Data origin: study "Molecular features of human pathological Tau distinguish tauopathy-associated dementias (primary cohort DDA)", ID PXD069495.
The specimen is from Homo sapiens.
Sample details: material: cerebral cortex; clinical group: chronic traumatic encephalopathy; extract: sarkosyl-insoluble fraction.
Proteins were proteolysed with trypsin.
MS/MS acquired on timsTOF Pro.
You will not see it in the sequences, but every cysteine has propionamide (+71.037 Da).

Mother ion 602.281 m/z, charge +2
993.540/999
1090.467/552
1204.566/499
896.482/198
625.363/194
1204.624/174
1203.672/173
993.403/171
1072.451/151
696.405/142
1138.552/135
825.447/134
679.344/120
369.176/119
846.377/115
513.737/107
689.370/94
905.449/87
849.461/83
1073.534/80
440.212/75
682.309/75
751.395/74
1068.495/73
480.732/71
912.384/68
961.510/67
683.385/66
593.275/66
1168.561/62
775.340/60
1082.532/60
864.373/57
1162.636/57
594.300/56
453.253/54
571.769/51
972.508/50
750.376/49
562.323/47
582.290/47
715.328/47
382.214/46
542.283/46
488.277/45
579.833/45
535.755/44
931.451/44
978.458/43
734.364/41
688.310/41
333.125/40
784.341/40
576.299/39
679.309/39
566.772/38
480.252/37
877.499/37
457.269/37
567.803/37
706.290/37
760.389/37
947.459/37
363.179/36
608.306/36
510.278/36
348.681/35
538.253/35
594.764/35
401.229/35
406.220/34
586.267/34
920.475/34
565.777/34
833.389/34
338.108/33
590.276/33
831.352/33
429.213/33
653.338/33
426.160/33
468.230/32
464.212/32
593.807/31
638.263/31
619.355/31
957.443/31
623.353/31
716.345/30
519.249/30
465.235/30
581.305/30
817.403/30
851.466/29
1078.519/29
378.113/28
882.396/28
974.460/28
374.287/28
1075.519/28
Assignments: 688.310 (y6), 775.340 (y7 +S), 846.377 (y8 +A), 993.403 (y9 +M[Oxidation]), 1090.467 (y10 +P), 429.213 (b4), 1072.451 (y10-H2O), 593.275 (precursor-H2O^2+)
Best hit: LPM[Oxidation]ASSMEHGK
Estimated confidence: high, 99%
Modified residues: oxidation on M3
Calculated monoisotopic mass: 1202.5424 Da
Bond coverage: 5 of 10
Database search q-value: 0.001
Protein: Spectrin beta chain, non-erythrocytic 2 (SPTBN2, O15020)
Taxon: Homo sapiens
Precursor neutral mass: 1202.547 Da
Stretches of unproven order: S6-K11